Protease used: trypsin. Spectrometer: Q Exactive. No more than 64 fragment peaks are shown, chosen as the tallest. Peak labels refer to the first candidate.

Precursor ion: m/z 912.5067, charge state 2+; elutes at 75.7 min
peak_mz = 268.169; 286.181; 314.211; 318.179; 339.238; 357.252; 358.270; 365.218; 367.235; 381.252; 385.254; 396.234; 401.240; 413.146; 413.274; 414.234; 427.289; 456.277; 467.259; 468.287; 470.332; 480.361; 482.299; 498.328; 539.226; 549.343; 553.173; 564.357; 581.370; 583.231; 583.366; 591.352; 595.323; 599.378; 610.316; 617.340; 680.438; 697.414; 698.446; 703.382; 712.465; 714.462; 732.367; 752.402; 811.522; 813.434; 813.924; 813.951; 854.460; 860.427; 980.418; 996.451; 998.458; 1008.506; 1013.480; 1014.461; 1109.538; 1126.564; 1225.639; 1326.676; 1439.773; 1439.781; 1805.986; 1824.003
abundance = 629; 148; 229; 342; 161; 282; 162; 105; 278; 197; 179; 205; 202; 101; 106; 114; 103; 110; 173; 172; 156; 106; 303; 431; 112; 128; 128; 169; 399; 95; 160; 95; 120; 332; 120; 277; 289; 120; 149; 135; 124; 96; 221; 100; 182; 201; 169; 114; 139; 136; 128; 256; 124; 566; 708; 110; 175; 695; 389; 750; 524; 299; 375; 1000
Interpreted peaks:
268.169,b3-H2O
286.181,b3
318.179,y3
367.235,b4-H2O
401.240,internal-SVLT
413.274,internal-VLTV
414.234,y4-NH3
427.289,internal-LTVL
467.259,internal-TVLH[+15.9949]
470.332,a5
498.328,b5
581.370,b6-H2O
595.323,b11-H2O++
599.378,b6
617.340,y5
680.438,b7-H2O
698.446,b7
732.367,y6
811.522,b8
813.434,y14++
854.460,y15-NH3++
860.427,y7
996.451,y8-NH3
1013.480,y8
1109.538,y9-NH3
1126.564,y9
1225.639,y10
1326.676,y11
1439.773,y12
1824.003,precursor
Likeliest peptide: VVSVLTVLH[+15.9949]QDWLNGK (90%)
Mods: oxidation on H9
Chemical formula: C83H134N22O24
Calculated monoisotopic mass: 1822.9941 Da
Error: +2.6 ppm
Bonds covered: 11 of 15
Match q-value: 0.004
Order not shown by the fragments: W12-L13, N14-K16